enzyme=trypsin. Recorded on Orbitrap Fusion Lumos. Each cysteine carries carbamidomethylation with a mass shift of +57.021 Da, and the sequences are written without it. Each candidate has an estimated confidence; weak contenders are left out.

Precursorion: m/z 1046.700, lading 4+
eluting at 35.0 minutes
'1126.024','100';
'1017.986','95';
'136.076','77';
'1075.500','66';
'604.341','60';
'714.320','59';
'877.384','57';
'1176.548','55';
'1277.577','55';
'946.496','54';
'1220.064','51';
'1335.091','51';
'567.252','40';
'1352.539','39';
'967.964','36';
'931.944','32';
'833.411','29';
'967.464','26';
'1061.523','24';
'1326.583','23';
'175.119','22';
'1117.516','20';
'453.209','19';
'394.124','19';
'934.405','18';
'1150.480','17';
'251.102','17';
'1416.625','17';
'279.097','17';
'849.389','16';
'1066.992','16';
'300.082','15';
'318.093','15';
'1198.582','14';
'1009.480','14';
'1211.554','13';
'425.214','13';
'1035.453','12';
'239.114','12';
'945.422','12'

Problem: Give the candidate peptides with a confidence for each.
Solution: VDTHNFYGTDSDYDDSTTDTATMRFEHDINDNTTIR (high)

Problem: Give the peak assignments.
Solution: y1 175.119 | y5 604.341 | y7 833.411 | y8 946.496 | y9 1061.523 | y10 1198.582 | y15^2+ 931.944 | y16^2+ 967.464 | y17^2+ 1017.986 | y18^2+ 1075.500 | y19^2+ 1126.024 | y20^2+ 1176.548 | y21^2+ 1220.064 | y22^2+ 1277.577 | y23^2+ 1335.091 | y24^2+ 1416.625 | b4 453.209 | b5 567.252 | b6 714.320 | b7 877.384 | b8 934.405 | b9 1035.453 | b10 1150.480 | b12 1352.539 | y17-NH3^2+ 1009.480 | y18-NH3^2+ 1066.992 | y19-NH3^2+ 1117.516 | y21-NH3^2+ 1211.554 | y23-NH3^2+ 1326.583 | a4 425.214 | a7 849.389 | int TH 239.114 | int DY-CO 251.102 | int DY 279.097 | int DSD-H2O 300.082 | int DSD 318.093 | int DYD 394.124 | Y immonium 136.076 | y16^2+ M+1 967.964

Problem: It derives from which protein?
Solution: Catecholate siderophore receptor Fiu (fiu, Q8X7W7), residues 290 to 325.

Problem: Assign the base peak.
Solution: m/z 1126.024 is assigned as y19^2+, that is, the last 19 residues (TDTATMRFEHDINDNTTIR), charge 2+.

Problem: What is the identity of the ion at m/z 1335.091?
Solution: The identity of the m/z 1335.091 peak is y23^2+: the last 23 residues (DDSTTDTATMRFEHDINDNTTIR), charge 2+.